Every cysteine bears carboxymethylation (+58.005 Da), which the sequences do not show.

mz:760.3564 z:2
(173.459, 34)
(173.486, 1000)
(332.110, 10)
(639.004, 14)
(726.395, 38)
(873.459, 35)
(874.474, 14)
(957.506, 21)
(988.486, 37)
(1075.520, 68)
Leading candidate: EDSLSDFGSFFLR, 90%
PTMs: none
Molecular formula: C69H98N16O23
Calculated monoisotopic mass: 1518.6991 Da
Intensity explained: 15%
Marked peaks:
726.395 y6
873.459 y7
988.486 y8
1075.520 y9
332.110 b3

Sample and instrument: Derived from Sus scrofa. Vocal fold dECM made by NaCl lysis, nuclease and isopropanol washes, then cryomilling. Lysates run as a single stacking gel band, reduced with DTT, alkylated with iodoacetic acid, trypsin digested. Nano-LC C18 3 h gradient, Orbitrap Fusion, HCD top speed. Experimental condition: material: vocal fold; treatment: native (not decellularized). The proteins had been digested by trypsin. The instrument used was Orbitrap Fusion.